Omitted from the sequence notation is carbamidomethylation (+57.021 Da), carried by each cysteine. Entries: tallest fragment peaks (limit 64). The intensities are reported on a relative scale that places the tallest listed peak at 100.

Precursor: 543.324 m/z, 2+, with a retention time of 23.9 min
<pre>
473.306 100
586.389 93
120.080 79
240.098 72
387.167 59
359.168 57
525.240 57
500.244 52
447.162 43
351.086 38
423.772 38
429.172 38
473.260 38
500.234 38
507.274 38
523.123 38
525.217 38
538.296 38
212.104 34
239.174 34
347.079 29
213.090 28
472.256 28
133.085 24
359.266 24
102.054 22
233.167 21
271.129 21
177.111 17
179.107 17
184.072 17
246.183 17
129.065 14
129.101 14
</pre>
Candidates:
#1 [Gln->pyro-Glu]-QQFLINLVK - 0.99
Elemental formula: C52H84N12O13
Monoisotopic mass: 1084.6281 Da
Matched intensity: 51%
Cleavages seen: 6 of 8
Measured neutral mass: 1084.633 Da
Stretches of unproven order: Q1-Q2, V8-K9
Peaks accounted for: 120.080: immonium F; 129.101: y1-H2O; 212.104: a2; 240.098: b2; 246.183: y2; 359.168: a3; 359.266: y3; 387.167: b3; 423.772: y7^2; 472.256: a4; 473.306: y4; 500.244: b4; 586.389: y5

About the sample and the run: Cleaved with trypsin. Fragmentation | HCD.